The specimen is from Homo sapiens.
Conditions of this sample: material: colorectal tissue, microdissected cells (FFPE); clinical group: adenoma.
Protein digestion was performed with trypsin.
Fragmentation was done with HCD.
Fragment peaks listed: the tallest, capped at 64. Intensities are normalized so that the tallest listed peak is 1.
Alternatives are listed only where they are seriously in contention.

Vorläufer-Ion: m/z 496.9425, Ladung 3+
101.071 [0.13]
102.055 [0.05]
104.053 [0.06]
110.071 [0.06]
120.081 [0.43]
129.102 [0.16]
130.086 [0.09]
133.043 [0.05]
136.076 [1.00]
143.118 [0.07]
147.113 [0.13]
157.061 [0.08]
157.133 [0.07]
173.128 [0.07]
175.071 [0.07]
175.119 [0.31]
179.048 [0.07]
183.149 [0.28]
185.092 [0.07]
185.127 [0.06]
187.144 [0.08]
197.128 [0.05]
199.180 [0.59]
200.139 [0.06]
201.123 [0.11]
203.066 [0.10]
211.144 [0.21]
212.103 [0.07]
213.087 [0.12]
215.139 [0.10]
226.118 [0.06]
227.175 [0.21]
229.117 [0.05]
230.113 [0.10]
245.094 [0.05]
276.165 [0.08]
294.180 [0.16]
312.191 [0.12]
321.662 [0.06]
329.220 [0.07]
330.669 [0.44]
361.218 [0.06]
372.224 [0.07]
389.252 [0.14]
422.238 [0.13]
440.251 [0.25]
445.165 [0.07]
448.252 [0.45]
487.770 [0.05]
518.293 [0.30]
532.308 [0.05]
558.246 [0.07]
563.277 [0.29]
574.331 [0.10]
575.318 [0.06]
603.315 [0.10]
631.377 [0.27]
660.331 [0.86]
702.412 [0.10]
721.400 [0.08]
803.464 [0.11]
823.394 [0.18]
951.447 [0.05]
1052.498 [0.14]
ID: LLPLTQYPDSSVR
Certainty: almost certain, 99%
Mods: none | Chemical formula: C67H109N17O21 | Theoretical neutral mass: 1487.7984 Da | Precursor mass error: +4.9 ppm | Matched intensity: 65% | Backbone bonds with an ion: 9 of 12 | From protein: Protein HGH1 homolog (HGH1, Q9BTY7) | Taxon: Homo sapiens | Neutral mass: 1487.806 Da
Fragment assignments:
immonium Q: 101.071
immonium Y: 136.076
internal-SS-18: 157.061
internal-SS: 175.071
y1: 175.119
internal-LP-28: 183.149
internal-PD-28: 185.092
internal-LT-28: 187.144
internal-LT-18: 197.128
a2: 199.180
internal-LP: 211.144
internal-TQ-18: 212.103
internal-PD: 213.087
internal-LT: 215.139
b2: 227.175
internal-TQ: 230.113
internal-PLT-18: 294.180
internal-PLT: 312.191
y6-18^2: 321.662
y6^2: 330.669
y3: 361.218
internal-PLTQ: 440.251
y4: 448.252
y5: 563.277
internal-PLTQY: 603.315
y6: 660.331
y7: 823.394
y8: 951.447
y9: 1052.498
Likely interfering peptide: SDQNLQTALELTR, 3+, precursor 496.93. Ions: b2 203.066, y2 276.165, y3 389.252, b4 445.165, y4 518.293, y5 631.377, y6 702.412, y7 803.464